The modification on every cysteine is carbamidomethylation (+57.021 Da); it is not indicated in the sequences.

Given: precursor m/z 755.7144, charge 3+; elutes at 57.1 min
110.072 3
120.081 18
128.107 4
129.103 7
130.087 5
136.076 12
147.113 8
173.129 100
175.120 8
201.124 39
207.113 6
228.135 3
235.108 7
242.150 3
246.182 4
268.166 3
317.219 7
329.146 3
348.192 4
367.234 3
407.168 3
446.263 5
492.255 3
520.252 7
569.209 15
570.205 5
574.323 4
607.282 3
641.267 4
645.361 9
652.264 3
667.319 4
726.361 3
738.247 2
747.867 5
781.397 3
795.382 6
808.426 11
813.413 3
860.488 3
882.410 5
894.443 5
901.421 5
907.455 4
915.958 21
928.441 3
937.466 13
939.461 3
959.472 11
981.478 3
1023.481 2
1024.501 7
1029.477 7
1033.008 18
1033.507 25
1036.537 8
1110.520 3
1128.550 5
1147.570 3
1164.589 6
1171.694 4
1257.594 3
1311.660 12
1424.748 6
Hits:
1) TVFSPDGHLFQVEYAQEAVK (0.99)
Modified residues: none
Molecular formula: C104H153N25O32
Theoretical neutral mass: 2264.1113 Da
Precursor mass error: +4.4 ppm
Cleavages seen: 15 of 19
Order taken from the database: T1-V2, P5-H8
Matched peaks:
110.072 3 imm(H)
120.081 18 imm(F)
128.107 4 ?
129.103 7 y1-18
130.087 5 y1-17
136.076 12 imm(Y)
147.113 8 y1
173.129 100 a2
175.120 8 ?
201.124 39 b2
207.113 6 int FS-28
228.135 3 int QV
235.108 7 int FS
242.150 3 ?
246.182 4 y2
268.166 3 ?
317.219 7 y3
329.146 3 int AQE
348.192 4 b3
367.234 3 ?
407.168 3 int PDGH
446.263 5 y4
492.255 3 ?
520.252 7 int PDGHL
569.209 15 ?
570.205 5 ?
574.323 4 y5
607.282 3 ?
641.267 4 ?
645.361 9 y6
652.264 3 ?
667.319 4 int PDGHLF
726.361 3 ?
738.247 2 ?
747.867 5 ?
781.397 3 ?
795.382 6 ?
808.426 11 y7
813.413 3 ?
860.488 3 ?
882.410 5 ?
894.443 5 ?
901.421 5 ?
907.455 4 ?
915.958 21 y16^2
928.441 3 ?
937.466 13 y8
939.461 3 ?
959.472 11 y17^2
981.478 3 ?
1023.481 2 ?
1024.501 7 y18-17^2
1029.477 7 ?
1033.008 18 y18^2
1033.507 25 y18^2 isotope
1036.537 8 y9
1110.520 3 ?
1128.550 5 ?
1147.570 3 y10-17
1164.589 6 y10
1171.694 4 ?
1257.594 3 ?
1311.660 12 y11
1424.748 6 y12

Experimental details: Sample species: Homo sapiens. Fragmentation used: HCD.